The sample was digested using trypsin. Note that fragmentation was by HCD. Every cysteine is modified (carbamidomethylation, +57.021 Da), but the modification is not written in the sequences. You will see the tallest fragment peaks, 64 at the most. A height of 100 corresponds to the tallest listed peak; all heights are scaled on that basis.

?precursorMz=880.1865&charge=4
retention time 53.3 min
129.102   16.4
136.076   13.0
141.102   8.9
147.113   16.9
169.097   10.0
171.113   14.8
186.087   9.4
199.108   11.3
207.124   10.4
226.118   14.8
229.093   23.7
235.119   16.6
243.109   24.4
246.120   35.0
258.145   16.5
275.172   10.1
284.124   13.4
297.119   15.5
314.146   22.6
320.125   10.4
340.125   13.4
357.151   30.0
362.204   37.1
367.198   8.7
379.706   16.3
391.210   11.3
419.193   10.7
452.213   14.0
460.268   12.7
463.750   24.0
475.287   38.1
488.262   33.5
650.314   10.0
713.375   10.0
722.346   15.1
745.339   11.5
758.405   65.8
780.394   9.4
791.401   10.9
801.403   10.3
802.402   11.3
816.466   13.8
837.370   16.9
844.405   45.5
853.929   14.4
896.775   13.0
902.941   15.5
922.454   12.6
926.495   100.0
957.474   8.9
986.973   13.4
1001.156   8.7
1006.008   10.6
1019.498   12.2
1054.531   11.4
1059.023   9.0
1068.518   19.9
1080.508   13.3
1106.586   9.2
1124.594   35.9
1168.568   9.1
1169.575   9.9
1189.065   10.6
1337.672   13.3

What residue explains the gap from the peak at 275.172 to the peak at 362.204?
The two peaks differ by 87.032; this matches serine (S), residue mass 87.032.

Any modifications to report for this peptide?
Yes. Reportable: carbamylation on the N-terminus.

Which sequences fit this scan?
[+43.0058]-ANQPPHGVPQLSLYEHFNSPHPTPAPADISQK [very strong]

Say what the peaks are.
mz,ion
926.50,y9
758.41,y7
844.41,b8
475.29,y4
362.20,y3
1124.59,y11
488.26,internal PPHGV
357.15,b3
243.11,internal NQ
463.75,y9++
229.09,b2
1068.52,y19++
147.11,y1
235.12,internal PH
258.15,y2-NH3
129.10,y1-H2O
379.71,y7++
226.12,internal QP
171.11,internal PT-CO
853.93,y16++
452.21,internal PAPAD
284.12,internal PAD
340.13,b3-NH3
986.97,y18++
1080.51,b19++
1337.67,y24++
136.08,Imm-Y
922.45,y17++
745.34,b7
1054.53,y29+++
199.11,internal PT
391.21,internal PHGV
1189.07,b21-NH3++
207.12,internal PH-CO
275.17,y2
169.10,internal PA
780.39,y15++
1106.59,y11-H2O
1168.57,y21++
141.10,internal PA-CO
367.20,internal PTPA

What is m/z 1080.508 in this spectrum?
The peak at m/z 1080.508 comes from b19++, that is, the first 19 residues (ANQPPHGVPQLSLYEHFNS), charge 2+.

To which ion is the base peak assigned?
The peak at m/z 926.495 comes from y9, that is, the last 9 residues (PAPADISQK), charge 1+.

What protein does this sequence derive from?
Transcription factor 7 (TCF7, P36402), residues 150 to 181.

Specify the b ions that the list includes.
b2, b3, b7, b8 and b19.